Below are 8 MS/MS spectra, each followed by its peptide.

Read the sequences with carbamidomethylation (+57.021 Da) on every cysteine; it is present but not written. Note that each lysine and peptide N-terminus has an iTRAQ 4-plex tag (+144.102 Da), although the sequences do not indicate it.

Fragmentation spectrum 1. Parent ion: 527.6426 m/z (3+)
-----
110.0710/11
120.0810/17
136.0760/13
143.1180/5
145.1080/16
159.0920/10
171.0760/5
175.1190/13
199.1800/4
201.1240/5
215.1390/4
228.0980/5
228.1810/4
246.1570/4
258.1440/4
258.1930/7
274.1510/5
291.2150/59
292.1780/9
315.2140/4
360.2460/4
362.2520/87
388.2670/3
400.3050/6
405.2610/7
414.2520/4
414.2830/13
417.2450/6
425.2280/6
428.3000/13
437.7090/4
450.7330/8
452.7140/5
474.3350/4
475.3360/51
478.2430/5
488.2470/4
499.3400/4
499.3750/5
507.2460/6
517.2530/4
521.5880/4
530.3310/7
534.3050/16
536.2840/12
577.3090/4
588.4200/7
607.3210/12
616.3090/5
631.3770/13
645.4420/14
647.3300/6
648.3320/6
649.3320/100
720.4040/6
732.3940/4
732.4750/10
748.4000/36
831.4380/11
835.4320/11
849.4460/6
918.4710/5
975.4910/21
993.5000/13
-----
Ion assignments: 291.22 [y1]; 362.25 [y2]; 475.34 [y3]; 588.42 [y4]; 645.44 [y5]; 732.48 [y6]; 292.18 [b1]; 405.26 [b2]; 534.31 [b3]; 649.33 [b4]; 748.40 [b5]; 849.45 [b6]; 993.50 [b8]; 831.44 [b6-H2O]; 918.47 [b7-H2O]; 975.49 [b8-H2O]; 720.40 [a5]; 201.12 [int(VT)]; 258.14 [int(SGL)]; 120.08 [immonium F]; 145.11 [whole tag]
Call: FLEDVTSGLLAK [99%]
Explained intensity: 64%
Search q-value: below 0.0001
Protein match: Fibrous sheath-interacting protein 2 (Fsip2, A2ARZ3)

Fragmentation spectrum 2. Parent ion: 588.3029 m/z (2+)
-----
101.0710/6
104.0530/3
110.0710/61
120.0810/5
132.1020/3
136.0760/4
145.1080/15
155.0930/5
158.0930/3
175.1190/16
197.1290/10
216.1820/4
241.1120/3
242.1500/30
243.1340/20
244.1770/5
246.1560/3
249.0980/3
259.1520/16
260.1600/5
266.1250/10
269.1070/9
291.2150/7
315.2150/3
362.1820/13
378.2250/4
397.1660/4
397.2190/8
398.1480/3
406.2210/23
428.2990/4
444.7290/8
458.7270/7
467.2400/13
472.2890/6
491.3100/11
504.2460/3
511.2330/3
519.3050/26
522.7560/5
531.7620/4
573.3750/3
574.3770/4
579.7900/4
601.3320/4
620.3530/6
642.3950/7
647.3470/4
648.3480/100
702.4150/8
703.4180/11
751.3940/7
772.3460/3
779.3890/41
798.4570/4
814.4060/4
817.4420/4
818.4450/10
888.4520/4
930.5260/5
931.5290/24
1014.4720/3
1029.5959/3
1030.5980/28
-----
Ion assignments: 132.10 [y1]; 260.16 [y2]; 397.22 [y3]; 259.15 [b1]; 406.22 [b2]; 519.31 [b3]; 648.35 [b4]; 779.39 [b5]; 458.73 [b6++]; 522.76 [b7++]; 242.15 [y2-H2O]; 243.13 [y2-NH3]; 511.23 [y4-NH3]; 378.23 [a2]; 491.31 [a3]; 620.35 [a4]; 751.39 [a5]; 579.79 [precursor-NH3++]; 241.11 [int(MH-CO)]; 266.13 [int(HQ)]; 269.11 [int(MH)]; 397.17 [int(MHQ)]; 398.15 [int(EMH)]; 101.07 [immonium Q]; 104.05 [immonium M]; 110.07 [immonium H]; 120.08 [immonium F]; 145.11 [whole tag]
Call: NFLEMHQL [99%]
Explained intensity: 64%
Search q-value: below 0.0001
Protein match: Phosphoserine aminotransferase (Psat1, Q99K85)

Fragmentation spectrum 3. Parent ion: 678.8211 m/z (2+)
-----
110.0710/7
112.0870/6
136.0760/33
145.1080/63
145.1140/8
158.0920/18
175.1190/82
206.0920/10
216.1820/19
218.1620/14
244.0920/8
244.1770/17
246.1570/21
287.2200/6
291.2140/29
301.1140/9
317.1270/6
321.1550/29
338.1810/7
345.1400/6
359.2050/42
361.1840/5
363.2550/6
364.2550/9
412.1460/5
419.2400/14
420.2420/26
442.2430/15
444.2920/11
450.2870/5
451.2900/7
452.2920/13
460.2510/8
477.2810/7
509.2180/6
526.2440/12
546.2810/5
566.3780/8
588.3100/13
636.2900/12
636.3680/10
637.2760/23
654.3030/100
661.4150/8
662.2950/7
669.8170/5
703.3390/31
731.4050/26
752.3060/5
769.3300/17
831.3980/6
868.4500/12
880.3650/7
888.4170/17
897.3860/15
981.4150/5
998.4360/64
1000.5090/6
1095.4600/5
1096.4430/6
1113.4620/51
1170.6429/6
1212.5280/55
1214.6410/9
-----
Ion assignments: 175.12 [y1]; 338.18 [y2]; 526.24 [y4]; 654.30 [y5]; 769.33 [y6]; 897.39 [y7]; 998.44 [y8]; 1113.46 [y9]; 244.18 [b1]; 359.21 [b2]; 460.25 [b3]; 588.31 [b4]; 703.34 [b5]; 831.40 [b6]; 888.42 [b7]; 158.09 [y1-NH3]; 321.16 [y2-NH3]; 509.22 [y4-NH3]; 637.28 [y5-NH3]; 752.31 [y6-NH3]; 880.37 [y7-NH3]; 981.42 [y8-NH3]; 1095.46 [y9-H2O]; 1096.44 [y9-NH3]; 442.24 [b3-H2O]; 216.18 [a1]; 669.82 [precursor-H2O++]; 244.09 [int(QD)]; 301.11 [int(DQG)]; 317.13 [int(QGM)]; 345.14 [int(DTQ)]; 112.09 [immonium R-NH3]; 136.08 [immonium Y]; 145.11 [whole tag]
Call: VDTQDQGMYR [99%]
Explained intensity: 67%
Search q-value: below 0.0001
Protein match: Brefeldin A-inhibited guanine nucleotide-exchange protein 1 (Arfgef1, G3X9K3)

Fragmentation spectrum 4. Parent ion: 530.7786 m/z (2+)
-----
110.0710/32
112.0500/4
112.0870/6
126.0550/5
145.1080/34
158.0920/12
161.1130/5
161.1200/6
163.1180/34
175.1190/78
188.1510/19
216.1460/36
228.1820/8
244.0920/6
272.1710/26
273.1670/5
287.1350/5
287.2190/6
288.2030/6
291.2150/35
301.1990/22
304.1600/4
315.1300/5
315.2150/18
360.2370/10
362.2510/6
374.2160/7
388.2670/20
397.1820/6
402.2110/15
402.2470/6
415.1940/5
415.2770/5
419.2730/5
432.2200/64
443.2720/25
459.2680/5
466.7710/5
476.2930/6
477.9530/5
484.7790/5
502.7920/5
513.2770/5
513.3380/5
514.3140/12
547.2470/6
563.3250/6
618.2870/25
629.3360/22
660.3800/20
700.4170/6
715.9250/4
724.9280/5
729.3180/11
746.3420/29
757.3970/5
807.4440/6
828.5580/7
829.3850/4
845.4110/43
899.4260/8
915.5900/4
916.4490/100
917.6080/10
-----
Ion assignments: 175.12 [y1]; 304.16 [y2]; 432.22 [y3]; 547.25 [y4]; 618.29 [y5]; 746.34 [y6]; 845.41 [y7]; 216.15 [b1]; 315.22 [b2]; 443.27 [b3]; 514.31 [b4]; 629.34 [b5]; 757.40 [b6]; 158.09 [y1-NH3]; 287.14 [y2-NH3]; 415.19 [y3-NH3]; 729.32 [y6-NH3]; 188.15 [a1]; 287.22 [a2]; 415.28 [a3]; 244.09 [int(DQ)]; 315.13 [int(QAD)]; 112.09 [immonium R-NH3]; 145.11 [whole tag]
Call: AVQADQER [99%]
Explained intensity: 50%
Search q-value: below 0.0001
Protein match: Leucine-rich repeat-containing protein 59 (Lrrc59, Q922Q8)

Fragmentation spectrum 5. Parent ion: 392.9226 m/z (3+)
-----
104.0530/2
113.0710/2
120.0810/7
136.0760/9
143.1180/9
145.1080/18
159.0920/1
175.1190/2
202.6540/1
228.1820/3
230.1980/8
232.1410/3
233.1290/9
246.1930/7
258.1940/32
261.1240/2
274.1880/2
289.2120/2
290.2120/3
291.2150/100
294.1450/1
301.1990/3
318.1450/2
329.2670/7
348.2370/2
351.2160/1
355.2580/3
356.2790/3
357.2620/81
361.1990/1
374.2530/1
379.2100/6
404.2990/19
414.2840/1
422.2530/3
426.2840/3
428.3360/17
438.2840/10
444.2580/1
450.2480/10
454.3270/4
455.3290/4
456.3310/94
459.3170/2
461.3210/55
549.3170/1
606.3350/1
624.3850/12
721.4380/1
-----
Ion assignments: 291.22 [y1]; 404.30 [y2]; 202.65 [y2++]; 461.32 [y3]; 624.39 [y4]; 721.44 [y5]; 258.19 [b1]; 357.26 [b2]; 456.33 [b3]; 274.19 [y1-NH3]; 230.20 [a1]; 329.27 [a2]; 428.34 [a3]; 233.13 [int(PY-CO)]; 261.12 [int(PY)]; 318.15 [int(PYG)]; 136.08 [immonium Y]; 145.11 [whole tag]
Call: LVVPYGLK [99%]
Explained intensity: 82%
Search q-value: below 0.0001
Protein match: Calcium-binding tyrosine phosphorylation-regulated protein (Cabyr, Q9D424)

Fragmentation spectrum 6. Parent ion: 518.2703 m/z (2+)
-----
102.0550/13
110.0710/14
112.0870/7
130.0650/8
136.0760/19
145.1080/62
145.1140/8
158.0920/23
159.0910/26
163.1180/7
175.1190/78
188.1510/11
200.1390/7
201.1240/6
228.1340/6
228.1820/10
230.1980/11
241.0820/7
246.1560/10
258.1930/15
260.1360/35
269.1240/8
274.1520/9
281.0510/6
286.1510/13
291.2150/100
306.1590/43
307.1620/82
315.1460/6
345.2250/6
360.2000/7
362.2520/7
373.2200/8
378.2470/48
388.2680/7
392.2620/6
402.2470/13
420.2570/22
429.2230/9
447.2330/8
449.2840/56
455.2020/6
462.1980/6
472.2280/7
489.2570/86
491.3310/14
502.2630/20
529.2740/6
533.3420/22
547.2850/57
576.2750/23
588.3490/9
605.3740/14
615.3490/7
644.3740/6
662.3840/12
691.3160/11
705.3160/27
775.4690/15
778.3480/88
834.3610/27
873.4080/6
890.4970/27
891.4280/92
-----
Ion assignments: 175.12 [y1]; 489.26 [y3]; 691.32 [y5]; 778.35 [y6]; 258.19 [b1]; 345.23 [b2]; 547.29 [b4]; 158.09 [y1-NH3]; 286.15 [y2-NH3]; 472.23 [y3-NH3]; 529.27 [b4-H2O]; 230.20 [a1]; 112.09 [immonium R-NH3]; 159.09 [immonium W]; 145.11 [whole tag]
Call: ISSDWQR [98%]
Explained intensity: 35%
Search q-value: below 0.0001
Protein match: Leucine-rich PPR motif-containing protein, mitochondrial (Lrpprc, Q6PB66)

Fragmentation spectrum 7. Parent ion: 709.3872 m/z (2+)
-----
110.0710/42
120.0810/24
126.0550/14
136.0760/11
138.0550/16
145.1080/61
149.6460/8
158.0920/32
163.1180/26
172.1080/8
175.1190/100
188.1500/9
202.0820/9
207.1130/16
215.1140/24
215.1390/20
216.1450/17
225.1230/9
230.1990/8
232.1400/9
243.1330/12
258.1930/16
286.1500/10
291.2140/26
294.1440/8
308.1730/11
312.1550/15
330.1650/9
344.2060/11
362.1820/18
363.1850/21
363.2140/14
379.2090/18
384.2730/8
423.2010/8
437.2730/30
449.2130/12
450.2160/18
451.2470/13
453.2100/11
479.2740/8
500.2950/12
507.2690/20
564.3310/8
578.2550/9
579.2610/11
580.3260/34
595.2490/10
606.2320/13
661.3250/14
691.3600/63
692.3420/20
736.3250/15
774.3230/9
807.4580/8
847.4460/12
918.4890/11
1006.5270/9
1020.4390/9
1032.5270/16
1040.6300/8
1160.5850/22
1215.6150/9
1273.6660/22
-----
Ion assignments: 175.12 [y1]; 847.45 [y8]; 918.49 [y9]; 1032.53 [y10]; 1160.59 [y11]; 258.19 [b1]; 500.30 [b3]; 158.09 [y1-NH3]; 286.15 [y2-NH3]; 230.20 [a1]; 202.08 [int(GGS)]; 145.11 [whole tag]
Call: IQNAGGSVMIQR [90%]
Explained intensity: 28%
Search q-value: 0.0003

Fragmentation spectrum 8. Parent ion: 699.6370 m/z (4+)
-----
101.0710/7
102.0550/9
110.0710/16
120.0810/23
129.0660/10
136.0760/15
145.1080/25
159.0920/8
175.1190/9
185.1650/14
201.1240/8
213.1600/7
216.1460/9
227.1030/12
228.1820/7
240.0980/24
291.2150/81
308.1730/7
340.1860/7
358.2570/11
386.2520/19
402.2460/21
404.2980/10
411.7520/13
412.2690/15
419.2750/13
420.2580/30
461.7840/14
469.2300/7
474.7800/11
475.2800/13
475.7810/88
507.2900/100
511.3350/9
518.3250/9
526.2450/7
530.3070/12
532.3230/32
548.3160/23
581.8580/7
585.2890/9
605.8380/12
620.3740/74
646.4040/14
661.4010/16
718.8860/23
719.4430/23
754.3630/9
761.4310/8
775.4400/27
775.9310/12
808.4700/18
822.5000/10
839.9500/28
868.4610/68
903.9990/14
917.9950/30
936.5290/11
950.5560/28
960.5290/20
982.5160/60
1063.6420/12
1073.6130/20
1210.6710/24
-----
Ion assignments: 291.22 [y1]; 420.26 [y2]; 507.29 [y3]; 620.37 [y4]; 719.44 [y5]; 216.15 [b1]; 386.25 [b3]; 646.40 [b5]; 775.44 [b6]; 960.53 [b8]; 1073.61 [b9]; 1210.67 [b10]; 605.84 [b10++]; 718.89 [b12++]; 839.95 [b14++]; 868.46 [b15++]; 918.00 [b16++]; 982.52 [b17++]; 402.25 [y2-H2O]; 358.26 [a3]; 185.17 [int(IV-CO)]; 201.12 [int(IS)]; 213.16 [int(IV)]; 227.10 [int(PE)]; 340.19 [int(PEL)]; 469.23 [int(PELE)]; 101.07 [immonium Q]; 102.06 [immonium E]; 110.07 [immonium H]; 120.08 [immonium F]; 145.11 [whole tag]
Call: AGLFLEGQIHPELEGVEIVISEK [99%]
Explained intensity: 62%
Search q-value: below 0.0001
Protein match: BOS complex subunit NOMO1 (Nomo1, Q6GQT9)

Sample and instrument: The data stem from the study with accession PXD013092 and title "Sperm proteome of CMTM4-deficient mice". Taxon: Mus musculus. Sample conditions: material: sperm; itraq mix: Cmtm4 knockout and wild type. Digestion: trypsin. MS/MS acquired on Q Exactive.